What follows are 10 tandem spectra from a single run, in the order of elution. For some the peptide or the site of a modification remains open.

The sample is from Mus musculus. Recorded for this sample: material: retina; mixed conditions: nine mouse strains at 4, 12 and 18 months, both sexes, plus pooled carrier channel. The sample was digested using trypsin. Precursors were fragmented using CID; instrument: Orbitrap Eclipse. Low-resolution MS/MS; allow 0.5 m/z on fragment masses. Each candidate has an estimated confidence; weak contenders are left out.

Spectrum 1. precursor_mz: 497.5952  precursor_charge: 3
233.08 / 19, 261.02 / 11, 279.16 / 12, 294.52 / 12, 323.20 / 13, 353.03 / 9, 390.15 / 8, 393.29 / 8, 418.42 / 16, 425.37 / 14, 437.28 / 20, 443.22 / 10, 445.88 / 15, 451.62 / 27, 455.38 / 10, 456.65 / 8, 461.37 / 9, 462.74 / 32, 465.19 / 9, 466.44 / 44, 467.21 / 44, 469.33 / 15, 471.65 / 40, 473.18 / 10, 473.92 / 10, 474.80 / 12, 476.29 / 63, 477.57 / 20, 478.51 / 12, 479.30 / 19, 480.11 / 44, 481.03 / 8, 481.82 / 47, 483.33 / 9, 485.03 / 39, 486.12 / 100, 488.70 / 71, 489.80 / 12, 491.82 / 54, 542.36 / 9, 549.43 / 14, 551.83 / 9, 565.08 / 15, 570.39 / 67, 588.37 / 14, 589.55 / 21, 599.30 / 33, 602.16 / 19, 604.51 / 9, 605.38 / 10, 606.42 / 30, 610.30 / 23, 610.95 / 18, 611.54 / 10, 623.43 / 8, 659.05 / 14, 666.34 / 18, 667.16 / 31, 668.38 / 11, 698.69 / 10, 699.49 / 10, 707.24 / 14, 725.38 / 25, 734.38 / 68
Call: (tmtpro)-ISTC(cam)NGEHIR (favoured, 80%); else none of these (outside chance, 20%)
Marked peaks: b1 at 418.42, y3 at 425.37, y7++ at 443.22, b6++ at 469.33, prec-H2O+++ at 491.82, b3-H2O at 588.37, b3 at 606.42, b9++ at 659.05, y6 at 725.38

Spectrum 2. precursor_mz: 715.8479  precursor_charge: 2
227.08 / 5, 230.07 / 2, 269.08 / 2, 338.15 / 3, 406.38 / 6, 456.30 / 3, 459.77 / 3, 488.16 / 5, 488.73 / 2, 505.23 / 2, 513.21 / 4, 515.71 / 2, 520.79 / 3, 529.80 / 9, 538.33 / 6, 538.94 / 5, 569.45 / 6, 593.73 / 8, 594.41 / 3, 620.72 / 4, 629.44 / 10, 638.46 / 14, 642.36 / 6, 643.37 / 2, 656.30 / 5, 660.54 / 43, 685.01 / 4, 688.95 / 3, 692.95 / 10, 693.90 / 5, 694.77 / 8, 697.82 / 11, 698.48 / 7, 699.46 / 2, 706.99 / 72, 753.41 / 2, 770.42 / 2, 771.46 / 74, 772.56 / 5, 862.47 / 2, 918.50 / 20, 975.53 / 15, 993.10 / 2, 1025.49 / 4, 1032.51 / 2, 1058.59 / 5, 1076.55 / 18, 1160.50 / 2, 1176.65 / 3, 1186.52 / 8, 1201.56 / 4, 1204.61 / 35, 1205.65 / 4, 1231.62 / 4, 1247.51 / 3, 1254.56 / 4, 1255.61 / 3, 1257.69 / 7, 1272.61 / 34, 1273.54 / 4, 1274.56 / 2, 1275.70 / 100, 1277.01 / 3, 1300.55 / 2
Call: (tmtpro)-TYSDFGTQAH (secure, 99%)
Error: +1.0 ppm
Marked peaks: y2 at 227.08, y3-NH3 at 338.15, b1 at 406.38, y4 at 456.30, b2 at 569.45, b3-H2O at 638.46, y6-H2O at 642.36, b3 at 656.30, y6 at 660.54, prec-H2O++ at 706.99, b4-H2O at 753.41, b4 at 771.46, b4 13C at 772.56, y8 at 862.47, b5 at 918.50, b6 at 975.53, y9 at 1025.49, b7-H2O at 1058.59, b7 at 1076.55, a8 at 1176.65, b8-H2O at 1186.52, b8 at 1204.61, b8 13C at 1205.65, b9-H2O at 1257.69, b9 at 1275.70

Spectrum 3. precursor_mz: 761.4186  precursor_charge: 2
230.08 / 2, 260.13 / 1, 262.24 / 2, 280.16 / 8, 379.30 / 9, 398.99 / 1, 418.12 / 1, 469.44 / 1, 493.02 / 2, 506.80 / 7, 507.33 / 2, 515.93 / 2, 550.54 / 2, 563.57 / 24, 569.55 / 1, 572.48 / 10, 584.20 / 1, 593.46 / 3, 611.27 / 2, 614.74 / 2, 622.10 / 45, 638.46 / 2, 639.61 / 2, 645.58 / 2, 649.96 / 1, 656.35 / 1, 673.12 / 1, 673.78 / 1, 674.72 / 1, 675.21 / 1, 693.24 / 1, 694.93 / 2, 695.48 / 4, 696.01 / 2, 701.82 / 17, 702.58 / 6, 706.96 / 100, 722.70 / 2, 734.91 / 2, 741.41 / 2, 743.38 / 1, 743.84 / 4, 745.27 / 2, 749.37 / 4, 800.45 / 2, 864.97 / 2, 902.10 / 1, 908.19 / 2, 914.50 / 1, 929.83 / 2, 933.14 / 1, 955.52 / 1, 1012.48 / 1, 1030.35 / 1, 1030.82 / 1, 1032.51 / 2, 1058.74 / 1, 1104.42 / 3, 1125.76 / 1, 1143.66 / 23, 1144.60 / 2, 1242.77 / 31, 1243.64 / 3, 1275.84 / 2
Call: (tmtpro)-LPVWETIVC(cam)T (secure, 99%)
Error: -0.5 ppm
Marked peaks: y2-H2O at 262.24, y2 at 280.16, y3 at 379.30, y5 at 593.46, y9 at 1104.42, b7 at 1143.66, b7 13C at 1144.60, b8 at 1242.77, b8 13C at 1243.64

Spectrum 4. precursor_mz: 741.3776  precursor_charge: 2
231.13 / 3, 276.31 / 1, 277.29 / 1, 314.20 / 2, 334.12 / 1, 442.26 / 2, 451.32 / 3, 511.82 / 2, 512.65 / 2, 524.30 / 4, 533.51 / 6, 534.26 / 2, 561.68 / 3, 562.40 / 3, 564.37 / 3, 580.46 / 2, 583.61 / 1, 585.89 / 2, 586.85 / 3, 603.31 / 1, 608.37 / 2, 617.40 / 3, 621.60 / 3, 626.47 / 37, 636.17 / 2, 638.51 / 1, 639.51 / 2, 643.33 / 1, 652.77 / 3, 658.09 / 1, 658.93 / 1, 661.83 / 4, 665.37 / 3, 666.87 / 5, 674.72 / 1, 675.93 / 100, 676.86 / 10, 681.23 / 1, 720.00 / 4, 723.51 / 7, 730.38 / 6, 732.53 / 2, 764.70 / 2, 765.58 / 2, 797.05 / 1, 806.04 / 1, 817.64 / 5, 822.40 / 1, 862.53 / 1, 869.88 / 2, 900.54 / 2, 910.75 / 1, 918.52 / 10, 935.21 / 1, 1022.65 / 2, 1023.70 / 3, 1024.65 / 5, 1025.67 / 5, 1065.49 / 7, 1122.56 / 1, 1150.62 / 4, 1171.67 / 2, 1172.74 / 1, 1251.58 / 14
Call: (tmtpro)-DYFSTFGEVL (probable, 90%)
Error: -0.3 ppm
Marked peaks: y2 at 231.13, y5 at 564.37, y6 at 665.37, b3 at 730.38, prec-H2O++ at 732.53, b5 at 918.52, b6 at 1065.49, b8 at 1251.58

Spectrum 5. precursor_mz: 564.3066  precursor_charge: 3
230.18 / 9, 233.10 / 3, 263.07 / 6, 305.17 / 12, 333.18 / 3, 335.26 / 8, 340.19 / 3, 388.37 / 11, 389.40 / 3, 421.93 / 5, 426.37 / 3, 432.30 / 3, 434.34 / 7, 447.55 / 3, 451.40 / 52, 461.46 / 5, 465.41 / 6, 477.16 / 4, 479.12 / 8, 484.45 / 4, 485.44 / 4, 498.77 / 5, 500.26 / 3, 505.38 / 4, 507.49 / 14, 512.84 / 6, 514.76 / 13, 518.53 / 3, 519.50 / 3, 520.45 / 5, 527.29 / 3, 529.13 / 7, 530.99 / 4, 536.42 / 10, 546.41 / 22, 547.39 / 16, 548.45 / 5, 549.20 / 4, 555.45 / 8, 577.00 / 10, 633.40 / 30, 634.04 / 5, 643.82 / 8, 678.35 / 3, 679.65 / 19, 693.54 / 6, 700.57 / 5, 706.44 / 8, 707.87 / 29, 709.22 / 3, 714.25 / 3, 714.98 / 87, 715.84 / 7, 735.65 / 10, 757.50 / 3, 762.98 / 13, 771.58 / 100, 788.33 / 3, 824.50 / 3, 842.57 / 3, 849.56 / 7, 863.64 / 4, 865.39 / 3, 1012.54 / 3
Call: (tmtpro)-SSSIYNPVIYIM (probable, 90%)
Error: +0.4 ppm
Marked peaks: y3 at 426.37, a2 at 451.40, b2-H2O at 461.46, b6++ at 479.12, b8++ at 577.00, b9++ at 633.40, b4 at 679.65, b10++ at 714.98, y6 at 735.65, b11++ at 771.58, b5 at 842.57, y7 at 849.56

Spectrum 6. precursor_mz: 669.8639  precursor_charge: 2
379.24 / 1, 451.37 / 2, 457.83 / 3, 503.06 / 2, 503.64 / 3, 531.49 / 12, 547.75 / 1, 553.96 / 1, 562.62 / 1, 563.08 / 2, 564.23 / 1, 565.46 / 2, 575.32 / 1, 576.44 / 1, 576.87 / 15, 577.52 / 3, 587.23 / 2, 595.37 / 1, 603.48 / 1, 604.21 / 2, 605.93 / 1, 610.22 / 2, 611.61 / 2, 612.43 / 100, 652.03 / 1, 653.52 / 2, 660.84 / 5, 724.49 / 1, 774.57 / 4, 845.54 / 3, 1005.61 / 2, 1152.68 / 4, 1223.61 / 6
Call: (tmtpro)-VWAIAC(cam)FAP (probable, 90%)
Error: +0.4 ppm
Marked peaks: b7++ at 576.87, prec-H2O++ at 660.84, b4 at 774.57, b5 at 845.54, b6 at 1005.61, b7 at 1152.68, b8 at 1223.61

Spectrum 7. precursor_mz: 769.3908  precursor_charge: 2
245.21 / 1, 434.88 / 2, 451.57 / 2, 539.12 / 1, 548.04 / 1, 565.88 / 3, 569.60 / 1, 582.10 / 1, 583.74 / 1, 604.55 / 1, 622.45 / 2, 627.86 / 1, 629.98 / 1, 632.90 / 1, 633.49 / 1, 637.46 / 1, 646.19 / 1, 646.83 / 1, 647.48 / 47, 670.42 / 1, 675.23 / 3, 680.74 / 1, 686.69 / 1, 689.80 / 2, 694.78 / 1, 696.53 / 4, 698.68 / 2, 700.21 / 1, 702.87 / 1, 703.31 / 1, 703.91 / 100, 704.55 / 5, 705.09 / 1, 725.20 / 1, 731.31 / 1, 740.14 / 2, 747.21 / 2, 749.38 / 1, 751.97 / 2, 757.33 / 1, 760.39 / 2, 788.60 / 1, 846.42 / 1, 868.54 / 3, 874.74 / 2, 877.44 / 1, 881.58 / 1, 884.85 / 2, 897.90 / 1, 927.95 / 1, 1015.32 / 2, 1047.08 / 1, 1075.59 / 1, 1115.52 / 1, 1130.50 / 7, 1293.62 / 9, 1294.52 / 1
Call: (tmtpro)-EDFATFDYIL (favoured, 80%); else none of these (outside chance, 20%)
Marked peaks: b3 at 696.53, b5 at 868.54, b7 at 1130.50, b8 at 1293.62, b8 13C at 1294.52

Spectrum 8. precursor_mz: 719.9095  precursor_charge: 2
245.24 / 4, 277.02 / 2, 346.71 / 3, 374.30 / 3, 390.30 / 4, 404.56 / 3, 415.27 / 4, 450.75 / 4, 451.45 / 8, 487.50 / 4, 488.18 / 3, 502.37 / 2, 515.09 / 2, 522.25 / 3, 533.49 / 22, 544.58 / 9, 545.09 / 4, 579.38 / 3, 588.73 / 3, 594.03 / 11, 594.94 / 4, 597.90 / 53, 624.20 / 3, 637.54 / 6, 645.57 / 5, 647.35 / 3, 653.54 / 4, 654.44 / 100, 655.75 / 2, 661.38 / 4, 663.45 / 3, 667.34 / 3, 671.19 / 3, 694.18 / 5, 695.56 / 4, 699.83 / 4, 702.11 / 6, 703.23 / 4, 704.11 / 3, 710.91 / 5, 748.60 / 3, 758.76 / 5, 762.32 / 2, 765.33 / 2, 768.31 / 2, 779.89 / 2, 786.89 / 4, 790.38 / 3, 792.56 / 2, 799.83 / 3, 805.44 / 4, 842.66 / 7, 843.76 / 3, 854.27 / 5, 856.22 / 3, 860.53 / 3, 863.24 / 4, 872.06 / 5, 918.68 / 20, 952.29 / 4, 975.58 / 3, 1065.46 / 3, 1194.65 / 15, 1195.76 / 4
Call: (tmtpro)-VDQGTLFELI (probable, 90%)
Error: +0.3 ppm
Marked peaks: y2 at 245.24, y3 at 374.30, b3 at 647.35, y7 at 792.56, b5 at 805.44, b6 at 918.68, b8 at 1194.65, b8 13C at 1195.76

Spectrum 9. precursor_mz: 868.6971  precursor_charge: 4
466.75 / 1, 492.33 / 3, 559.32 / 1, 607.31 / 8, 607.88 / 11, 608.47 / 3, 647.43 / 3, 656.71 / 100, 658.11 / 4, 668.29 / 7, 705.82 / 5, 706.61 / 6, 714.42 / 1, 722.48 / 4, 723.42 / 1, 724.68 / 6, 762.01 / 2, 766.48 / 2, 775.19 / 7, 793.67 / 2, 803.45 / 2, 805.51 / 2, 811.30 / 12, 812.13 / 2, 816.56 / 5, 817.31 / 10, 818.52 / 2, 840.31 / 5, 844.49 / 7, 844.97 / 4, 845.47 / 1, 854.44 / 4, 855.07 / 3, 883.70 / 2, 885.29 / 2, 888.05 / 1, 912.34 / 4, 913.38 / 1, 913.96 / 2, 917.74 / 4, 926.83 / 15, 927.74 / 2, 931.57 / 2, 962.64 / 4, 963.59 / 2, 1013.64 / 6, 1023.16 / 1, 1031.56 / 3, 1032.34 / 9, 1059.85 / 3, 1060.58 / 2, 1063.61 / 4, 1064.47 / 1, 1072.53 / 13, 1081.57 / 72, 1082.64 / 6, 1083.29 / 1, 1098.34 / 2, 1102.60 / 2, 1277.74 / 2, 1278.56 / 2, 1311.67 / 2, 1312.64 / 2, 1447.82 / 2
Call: (tmtpro)-EAEALLQSMGLTTDSPIVPPPMS(ph)PSSK(tmtpro) (secure, 98%)
Error: +0.5 ppm
Marked peaks: y9++ or y10-H3PO4++ at 656.71, y10++ at 705.82, y4 at 722.48, y4 13C at 723.42, y13-H3PO4++ at 805.51, y12++ at 811.30, b13-H2O++ at 816.56, y13++ at 854.44, b15++ at 926.83, b6 at 931.57, y15++ at 962.64, b18-H2O++ or b18-NH3++ at 1072.53, b18++ at 1081.57, y9 at 1311.67, b11 at 1447.82

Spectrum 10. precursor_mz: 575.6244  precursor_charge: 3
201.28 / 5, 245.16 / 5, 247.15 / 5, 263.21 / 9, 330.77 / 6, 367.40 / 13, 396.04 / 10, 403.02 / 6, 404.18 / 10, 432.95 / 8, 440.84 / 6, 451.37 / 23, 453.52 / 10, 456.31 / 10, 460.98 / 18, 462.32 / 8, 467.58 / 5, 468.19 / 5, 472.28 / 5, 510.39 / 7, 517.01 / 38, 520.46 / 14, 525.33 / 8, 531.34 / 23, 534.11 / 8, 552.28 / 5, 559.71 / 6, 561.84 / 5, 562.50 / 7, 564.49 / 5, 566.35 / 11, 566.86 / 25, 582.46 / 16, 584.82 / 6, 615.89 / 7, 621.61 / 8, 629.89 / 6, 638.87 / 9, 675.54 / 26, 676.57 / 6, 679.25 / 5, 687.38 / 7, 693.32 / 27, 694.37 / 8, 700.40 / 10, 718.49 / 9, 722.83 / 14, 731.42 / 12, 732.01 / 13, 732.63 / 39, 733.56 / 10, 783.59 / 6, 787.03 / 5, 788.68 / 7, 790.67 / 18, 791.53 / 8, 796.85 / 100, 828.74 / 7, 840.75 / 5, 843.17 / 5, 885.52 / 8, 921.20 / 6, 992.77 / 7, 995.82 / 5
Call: (tmtpro)-VESIADLMEGLED (probable, 90%)
Error: +0.2 ppm
Marked peaks: y2-H2O at 245.16, y2 at 263.21, b4++ at 367.40, b1 at 404.18, b6-H2O++ at 451.37, b7++ at 517.01, y5 at 562.50, b8++ at 582.46, b10++ at 675.54, y6 at 693.32, y6 13C at 694.37, b11++ at 732.01, b12++ at 796.85